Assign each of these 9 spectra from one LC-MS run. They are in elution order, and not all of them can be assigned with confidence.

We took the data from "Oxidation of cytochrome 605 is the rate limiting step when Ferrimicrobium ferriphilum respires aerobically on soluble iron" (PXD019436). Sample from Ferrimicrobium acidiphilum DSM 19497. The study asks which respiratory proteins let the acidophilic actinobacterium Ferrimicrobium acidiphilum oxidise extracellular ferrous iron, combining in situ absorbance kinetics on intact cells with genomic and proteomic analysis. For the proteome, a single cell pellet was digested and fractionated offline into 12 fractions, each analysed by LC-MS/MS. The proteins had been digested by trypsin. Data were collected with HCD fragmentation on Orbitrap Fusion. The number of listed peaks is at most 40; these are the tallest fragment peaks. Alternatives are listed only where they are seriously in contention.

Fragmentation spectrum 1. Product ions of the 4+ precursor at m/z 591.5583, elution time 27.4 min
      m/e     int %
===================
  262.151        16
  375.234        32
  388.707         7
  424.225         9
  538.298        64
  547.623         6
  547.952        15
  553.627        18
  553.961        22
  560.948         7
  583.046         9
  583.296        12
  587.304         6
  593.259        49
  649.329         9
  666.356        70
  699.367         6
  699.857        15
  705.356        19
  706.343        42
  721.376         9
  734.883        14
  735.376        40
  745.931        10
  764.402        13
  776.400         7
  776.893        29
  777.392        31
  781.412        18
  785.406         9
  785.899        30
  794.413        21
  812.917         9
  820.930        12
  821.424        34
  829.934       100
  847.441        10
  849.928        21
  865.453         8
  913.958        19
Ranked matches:
* KQN[+0.9840]GYIPGVRPGQ[+0.9840]ATQQYLSR, probability 0.65
* KQ[+0.9840]NGYIPGVRPGQ[+0.9840]ATQQYLSR, probability 0.15
Positional isomers that this scan does not fully resolve.
Fragment matches, assuming the first:
y2: 262.15
y3: 375.23
y4: 538.30
y5: 666.36
y6: 794.41
y14²⁺: 781.41
y15²⁺: 829.93
y15³⁺: 553.63
b6: 705.36
b13²⁺: 699.37
b14²⁺: 734.88
b15²⁺: 785.41
y5-NH3: 649.33
y6-H2O: 776.40
y6-NH3: 777.39
y6-H2O²⁺: 388.71
y15-H2O²⁺: 820.93
y15-NH3²⁺: 821.42
b15-NH3²⁺: 776.89
parent-NH3⁴⁺: 587.30
y15³⁺+i: 553.96

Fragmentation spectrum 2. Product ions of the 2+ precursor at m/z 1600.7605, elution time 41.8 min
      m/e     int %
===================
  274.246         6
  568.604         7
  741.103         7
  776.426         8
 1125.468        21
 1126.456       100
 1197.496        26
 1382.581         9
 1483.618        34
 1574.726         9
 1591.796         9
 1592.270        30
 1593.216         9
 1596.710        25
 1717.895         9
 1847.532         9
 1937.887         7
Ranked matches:
* QAGINITLSSASFNTVITNAAPC[+57.0215]TSSQ[+0.9840]ASC[+57.0215]K, probability 0.55
Fragment matches:
y10: 1126.46
y11: 1197.50
y13: 1382.58
y14: 1483.62
y15: 1596.71
b17: 1717.90
parent-NH3²⁺: 1592.27

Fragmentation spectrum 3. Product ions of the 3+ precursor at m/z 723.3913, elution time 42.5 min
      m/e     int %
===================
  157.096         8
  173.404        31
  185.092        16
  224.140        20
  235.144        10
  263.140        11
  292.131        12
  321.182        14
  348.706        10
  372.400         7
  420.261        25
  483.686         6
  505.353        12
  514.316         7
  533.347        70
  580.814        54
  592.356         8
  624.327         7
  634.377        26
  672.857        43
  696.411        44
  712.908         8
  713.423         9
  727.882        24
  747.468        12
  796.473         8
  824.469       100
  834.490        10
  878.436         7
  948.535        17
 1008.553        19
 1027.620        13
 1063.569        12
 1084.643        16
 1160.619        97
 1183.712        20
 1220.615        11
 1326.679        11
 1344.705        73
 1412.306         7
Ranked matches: no reliable match

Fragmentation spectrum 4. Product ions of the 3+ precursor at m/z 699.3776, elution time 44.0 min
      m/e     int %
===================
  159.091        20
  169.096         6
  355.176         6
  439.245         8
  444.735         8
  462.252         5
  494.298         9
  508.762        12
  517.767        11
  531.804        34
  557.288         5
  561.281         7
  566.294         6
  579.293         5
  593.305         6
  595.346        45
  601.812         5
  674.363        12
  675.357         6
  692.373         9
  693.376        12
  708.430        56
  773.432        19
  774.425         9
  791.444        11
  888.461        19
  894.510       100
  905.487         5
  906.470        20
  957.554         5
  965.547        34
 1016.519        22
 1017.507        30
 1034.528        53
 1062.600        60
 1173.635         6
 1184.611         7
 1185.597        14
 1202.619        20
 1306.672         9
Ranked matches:
* QALQ[+0.9840]HLVDQPAWITSFLK, probability 0.90
Precursor error: +0.4 ppm
Bond coverage: 10 of 17
Stretches of unproven order: Q1-H5, S15-K18
Fragment matches:
y4: 494.30
y5: 595.35
y6: 708.43
y7: 894.51
y8: 965.55
y9: 1062.60
y9²⁺: 531.80
b5: 579.29
b6: 692.37
b7: 791.44
b8: 906.47
b9: 1034.53
b9²⁺: 517.77
b10²⁺: 566.29
b11: 1202.62
b11²⁺: 601.81
y7-NH3²⁺: 439.25
y10-NH3: 1173.64
b5-H2O: 561.28
b6-H2O: 674.36
b7-H2O: 773.43
b8-H2O: 888.46
b8-H2O²⁺: 444.74
b9-H2O: 1016.52
b9-NH3: 1017.51
b9-H2O²⁺: 508.76
b10-H2O²⁺: 557.29
b11-H2O: 1184.61
b11-NH3: 1185.60
b11-NH3²⁺: 593.31
parent-H2O³⁺: 693.38
int. PA: 169.10
int. PAW: 355.18
immonium W: 159.09

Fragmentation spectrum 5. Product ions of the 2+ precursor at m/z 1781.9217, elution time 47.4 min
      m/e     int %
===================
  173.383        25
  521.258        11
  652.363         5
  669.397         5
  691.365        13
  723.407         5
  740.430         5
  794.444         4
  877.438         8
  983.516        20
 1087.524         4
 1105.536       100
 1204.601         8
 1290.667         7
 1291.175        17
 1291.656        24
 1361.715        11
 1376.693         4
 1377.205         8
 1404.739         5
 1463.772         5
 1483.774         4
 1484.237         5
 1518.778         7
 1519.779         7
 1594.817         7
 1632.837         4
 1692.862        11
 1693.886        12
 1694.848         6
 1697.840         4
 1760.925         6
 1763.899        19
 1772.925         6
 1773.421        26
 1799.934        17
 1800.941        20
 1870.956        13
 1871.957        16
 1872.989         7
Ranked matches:
* AVSLLNAAAGN[+0.9840]GIAHTMVAPALNLSVPMWGLSGTEK, probability 0.90
Precursor error: -1.0 ppm
Bond coverage: 15 of 35
Stretches of unproven order: A1-A7, G10-N11, G12-H15, T16-V18, P20-L22, P27-M28, G30-L31, S32-K36
Fragment matches:
y5: 521.26
y7: 691.37
y8: 877.44
y10: 1105.54
y11: 1204.60
y12: 1291.66
y13: 1404.74
y14: 1518.78
y17: 1799.93
y18: 1870.96
y25²⁺: 1290.67
y27²⁺: 1376.69
b7: 669.40
b8: 740.43
b11: 983.52
b15: 1361.72
b18: 1692.86
b19: 1763.90
y10-H2O: 1087.52
b7-NH3: 652.36
b8-NH3: 723.41
b9-NH3: 794.44
parent-H2O²⁺: 1772.93
parent-NH3²⁺: 1773.42
y25²⁺+i: 1291.18
y27²⁺+i: 1377.21
y14+i: 1519.78
y17+i: 1800.94
y18+i: 1871.96

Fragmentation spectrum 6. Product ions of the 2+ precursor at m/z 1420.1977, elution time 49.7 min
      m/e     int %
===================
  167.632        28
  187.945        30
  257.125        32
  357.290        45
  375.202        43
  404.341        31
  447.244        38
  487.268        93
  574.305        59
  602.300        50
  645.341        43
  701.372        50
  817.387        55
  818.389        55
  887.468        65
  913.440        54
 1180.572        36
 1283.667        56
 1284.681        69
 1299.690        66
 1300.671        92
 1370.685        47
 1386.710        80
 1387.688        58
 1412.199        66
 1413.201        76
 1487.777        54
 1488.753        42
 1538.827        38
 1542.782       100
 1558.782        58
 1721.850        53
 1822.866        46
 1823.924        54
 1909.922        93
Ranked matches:
* FLNAQAGDLSTYATSPIW[+15.9949]SVVDGPWK, probability 0.60
* FLNAQAGDLSTYATSP[+15.9949]IWSVVDGPWK, probability 0.10
Positional isomers that this scan does not fully resolve.
Fragment matches, assuming the first:
y4: 487.27
y5: 602.30
y6: 701.37
y8: 887.47
y11: 1299.69
y12: 1386.71
y13: 1487.78
y14: 1558.78
y15: 1721.85
y16: 1822.87
y17: 1909.92
b3: 375.20
b5: 574.31
b6: 645.34
b8: 817.39
b9-NH3: 913.44
int. QAG: 257.13
b8+i: 818.39

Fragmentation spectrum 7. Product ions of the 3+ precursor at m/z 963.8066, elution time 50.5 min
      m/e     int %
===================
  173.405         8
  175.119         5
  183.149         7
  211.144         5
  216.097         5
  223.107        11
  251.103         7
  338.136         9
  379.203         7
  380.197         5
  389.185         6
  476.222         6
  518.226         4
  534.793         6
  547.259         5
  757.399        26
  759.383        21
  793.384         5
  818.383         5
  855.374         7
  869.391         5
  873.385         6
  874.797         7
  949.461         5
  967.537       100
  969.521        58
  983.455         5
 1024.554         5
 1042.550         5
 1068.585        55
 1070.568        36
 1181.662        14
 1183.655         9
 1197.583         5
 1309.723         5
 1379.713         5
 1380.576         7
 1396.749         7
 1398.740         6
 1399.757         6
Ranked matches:
* SYSPTW[+3.9949]FTYNELSQITPLPIAWDR, probability 0.85
Precursor error: -1.4 ppm
Bond coverage: 13 of 23
Stretches of unproven order: S1-Y2, P4-F7, T8-E11, P17-L18, P19-I20, W22-D23
Fragment matches:
y1: 175.12
y3: 476.22
y4: 547.26
y6: 757.40
y6²⁺: 379.20
y8: 967.54
y9: 1068.59
y9²⁺: 534.79
y10: 1181.66
y11: 1309.72
y12: 1396.75
b2: 251.10
b3: 338.14
b7: 873.39
b11: 1380.58
y12-NH3: 1379.71
b5-H2O: 518.23
b7-H2O: 855.37
a2: 223.11
int. PL-CO: 183.15
int. PL: 211.14
int. SQ: 216.10
int. PTW[+3.9949]: 389.19

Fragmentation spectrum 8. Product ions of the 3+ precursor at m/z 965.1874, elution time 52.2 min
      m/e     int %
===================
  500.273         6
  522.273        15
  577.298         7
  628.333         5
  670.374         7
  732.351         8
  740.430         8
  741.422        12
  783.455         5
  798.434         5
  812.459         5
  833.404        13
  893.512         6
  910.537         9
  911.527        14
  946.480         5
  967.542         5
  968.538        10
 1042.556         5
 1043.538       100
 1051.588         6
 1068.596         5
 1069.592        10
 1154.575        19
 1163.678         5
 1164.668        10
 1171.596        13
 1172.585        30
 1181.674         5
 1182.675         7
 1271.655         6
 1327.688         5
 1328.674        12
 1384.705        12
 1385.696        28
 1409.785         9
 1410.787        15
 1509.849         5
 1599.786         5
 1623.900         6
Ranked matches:
* LGQ[+0.9840]SQLLGLGTILDVGGVQPLTNALN[+0.9840]DGK, probability 0.25
* LGQSQ[+0.9840]LLGLGTILDVGGVQPLTNALN[+0.9840]DGK, probability 0.25
* LGQ[+0.9840]SQLLGLGTILDVGGVQPLTN[+0.9840]ALNDGK, probability 0.25
* LGQSQ[+0.9840]LLGLGTILDVGGVQPLTN[+0.9840]ALNDGK, probability 0.25
Positional isomers that this scan does not fully resolve.
Fragment matches, assuming the first:
y7: 732.35
y8: 833.40
y9: 946.48
y10: 1043.54
y10²⁺: 522.27
y11: 1171.60
y13: 1327.69
y14: 1384.71
b6: 628.33
b7: 741.42
b8: 798.43
b9: 911.53
b10: 968.54
b11: 1069.59
b12: 1182.68
b14: 1410.79
b15: 1509.85
b17: 1623.90
y11-NH3: 1154.58
y11-H2O²⁺: 577.30
b9-H2O: 893.51
b11-H2O: 1051.59
b12-H2O: 1164.67

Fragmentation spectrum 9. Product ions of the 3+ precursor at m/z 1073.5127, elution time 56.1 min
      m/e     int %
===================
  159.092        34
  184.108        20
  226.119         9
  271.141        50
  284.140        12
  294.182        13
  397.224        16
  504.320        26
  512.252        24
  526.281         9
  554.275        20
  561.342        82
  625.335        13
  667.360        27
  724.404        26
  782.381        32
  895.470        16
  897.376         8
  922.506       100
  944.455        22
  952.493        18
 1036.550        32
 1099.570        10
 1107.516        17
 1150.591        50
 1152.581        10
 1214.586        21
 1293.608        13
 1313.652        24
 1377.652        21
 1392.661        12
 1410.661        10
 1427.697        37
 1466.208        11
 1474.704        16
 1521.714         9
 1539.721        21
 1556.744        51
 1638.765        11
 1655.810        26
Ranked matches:
* [+57.0215]-VNPWIDLGFDYWVENYNNPTYGPLFK, probability 0.70
Fragment matches:
y2: 294.18
y4: 504.32
y5: 561.34
y6: 724.40
y8: 922.51
y9: 1036.55
y10: 1150.59
y11: 1313.65
y12: 1427.70
y13: 1556.74
y14: 1655.81
y24²⁺: 1474.70
b2: 271.14
b4: 554.28
b5: 667.36
b6: 782.38
b7: 895.47
b8: 952.49
b9: 1099.57
b10: 1214.59
b11: 1377.65
y12-NH3: 1410.66
y13-NH3: 1539.72
a4: 526.28
int. PW: 284.14
int. PWI: 397.22
int. PWID: 512.25
int. PWIDL: 625.34
immonium W: 159.09